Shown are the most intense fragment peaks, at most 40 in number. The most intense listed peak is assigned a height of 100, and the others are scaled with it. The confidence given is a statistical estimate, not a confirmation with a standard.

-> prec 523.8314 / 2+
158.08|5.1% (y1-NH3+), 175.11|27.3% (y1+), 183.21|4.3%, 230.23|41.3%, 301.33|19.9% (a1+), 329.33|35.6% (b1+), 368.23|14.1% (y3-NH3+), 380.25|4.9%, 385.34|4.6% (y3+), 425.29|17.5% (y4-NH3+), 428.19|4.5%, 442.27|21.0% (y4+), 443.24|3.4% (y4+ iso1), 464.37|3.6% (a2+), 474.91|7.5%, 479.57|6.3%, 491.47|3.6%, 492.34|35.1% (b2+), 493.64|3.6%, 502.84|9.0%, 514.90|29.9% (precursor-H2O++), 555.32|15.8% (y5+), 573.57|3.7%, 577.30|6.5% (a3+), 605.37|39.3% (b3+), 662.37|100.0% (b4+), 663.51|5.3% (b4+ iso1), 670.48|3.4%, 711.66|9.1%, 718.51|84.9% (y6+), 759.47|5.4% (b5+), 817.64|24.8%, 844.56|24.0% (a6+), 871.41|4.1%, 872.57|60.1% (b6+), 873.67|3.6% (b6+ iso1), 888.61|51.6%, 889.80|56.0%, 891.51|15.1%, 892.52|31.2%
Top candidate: (+229.16)-VYLGPLR
Estimated probability: 0.99
Chemical formula: C47[13C]4H84N11[15N]O11 | Precursor mass error: -0.4 ppm | Matched intensity: 66% | Backbone bonds with an ion: 6 of 6 | Neutral mass: 1045.648 Da

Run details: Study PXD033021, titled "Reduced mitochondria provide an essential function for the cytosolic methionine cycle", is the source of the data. Sampled organism(s): Paratrimastix pyriformis. The sample: material: cells; tmt channels: differential centrifugation subcellular fractions (LOPIT). Digest: trypsin. Fragmentation was carried out by CID, with Orbitrap Fusion as the instrument. Fragment tolerance: 0.5 m/z.